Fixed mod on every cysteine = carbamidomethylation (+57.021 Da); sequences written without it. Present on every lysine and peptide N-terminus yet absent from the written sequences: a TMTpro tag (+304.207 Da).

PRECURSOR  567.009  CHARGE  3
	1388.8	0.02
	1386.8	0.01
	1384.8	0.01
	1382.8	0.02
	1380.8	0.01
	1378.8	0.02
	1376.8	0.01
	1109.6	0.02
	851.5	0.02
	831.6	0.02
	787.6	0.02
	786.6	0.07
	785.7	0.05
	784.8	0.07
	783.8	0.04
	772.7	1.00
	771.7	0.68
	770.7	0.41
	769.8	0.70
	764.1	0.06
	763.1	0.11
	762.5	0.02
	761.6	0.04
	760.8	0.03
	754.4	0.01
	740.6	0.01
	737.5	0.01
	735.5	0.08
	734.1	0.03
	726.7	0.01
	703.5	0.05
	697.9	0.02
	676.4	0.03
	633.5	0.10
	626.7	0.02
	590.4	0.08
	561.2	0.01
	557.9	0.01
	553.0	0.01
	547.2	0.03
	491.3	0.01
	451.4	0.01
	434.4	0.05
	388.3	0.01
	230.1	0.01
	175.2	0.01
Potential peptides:
* EGVIQNFKR (strong)
Modified residues: only the fixed ones | Elemental formula: C64[13C]14H129N17[15N]4O20 | Intensity explained: 10% | Bond coverage: 5 of 8 | Observed mass: 1698.005 Da
Assigned peaks: 633.5 (y8^2); 434.4 (b1); 590.4 (b3); 703.5 (b4); 831.6 (b5); 763.1 (b8^2)

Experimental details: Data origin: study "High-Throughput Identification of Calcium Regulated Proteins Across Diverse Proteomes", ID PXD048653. Organism: Homo sapiens. HEK293T lysate mixed with EGTA, CaCl2, MgCl2 or both, heated 42-62 °C, soluble fraction collected; reduced, alkylated, SP3 cleanup, LysC/trypsin digestion, TMTpro labelling, fractionation; Orbitrap Eclipse LC-MS/MS. Enzyme: trypsin. MS2 spectra: CID, acquired on Orbitrap Eclipse. Low-resolution MS/MS; allow 0.5 m/z on fragment masses.